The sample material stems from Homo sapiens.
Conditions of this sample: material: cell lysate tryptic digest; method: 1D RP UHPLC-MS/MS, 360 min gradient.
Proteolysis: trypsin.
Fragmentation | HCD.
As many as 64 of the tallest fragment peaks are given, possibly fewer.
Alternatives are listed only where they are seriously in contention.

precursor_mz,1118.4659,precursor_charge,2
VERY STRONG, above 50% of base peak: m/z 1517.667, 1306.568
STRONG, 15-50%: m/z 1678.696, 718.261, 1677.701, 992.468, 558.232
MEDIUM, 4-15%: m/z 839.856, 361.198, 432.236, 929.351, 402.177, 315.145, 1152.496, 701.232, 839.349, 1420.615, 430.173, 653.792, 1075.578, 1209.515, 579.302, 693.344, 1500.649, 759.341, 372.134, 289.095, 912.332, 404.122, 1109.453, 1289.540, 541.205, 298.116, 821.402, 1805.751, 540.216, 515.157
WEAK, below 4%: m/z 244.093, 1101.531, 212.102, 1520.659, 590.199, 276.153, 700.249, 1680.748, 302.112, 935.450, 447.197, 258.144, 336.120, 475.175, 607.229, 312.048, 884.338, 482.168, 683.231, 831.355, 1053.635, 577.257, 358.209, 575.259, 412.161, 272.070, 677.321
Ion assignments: [(212.102, "int. PN"), (244.093, "b3"), (289.095, "int. QC(cam)"), (302.112, "int. DW"), (315.145, "int. WQ"), (361.198, "y2"), (372.134, "int. C(cam)PN"), (402.177, "a4"), (412.161, "b4-H2O"), (430.173, "b4"), (432.236, "y3"), (475.175, "int. WQC(cam)"), (540.216, "b5-H2O"), (541.205, "b5-NH3"), (558.232, "b5"), (579.302, "y4"), (590.199, "int. DWQC(cam)"), (653.792, "y11++"), (693.344, "y5"), (700.249, "b6-H2O"), (701.232, "b6-NH3"), (718.261, "b6"), (759.341, "y13++"), (821.402, "y6"), (839.349, "y14++"), (839.856, "y14++ isotope"), (912.332, "b8-NH3"), (929.351, "b8"), (935.450, "y7"), (992.468, "y8"), (1109.453, "p-NH3++"), (1152.496, "y9"), (1209.515, "y10"), (1289.540, "y11-NH3"), (1306.568, "y11"), (1420.615, "y12"), (1500.649, "y13-NH3"), (1517.667, "y13"), (1677.701, "y14"), (1678.696, "y14 isotope"), (1805.751, "y15")]
Proposed sequence: AGDWQC(cam)PNPGC(cam)GNQNFAWR via the M+1 peak [high]
Monoisotopic mass: 2233.9170 Da; Bonds covered: 15 of 18; From protein: RNA-binding protein EWS (EWSR1, Q01844); Protein positions: 519-537; Taxon: Homo sapiens; Observed mass: 2234.917 Da (M+1 peak); Residues the ladder does not order: A1-D3, W18-R19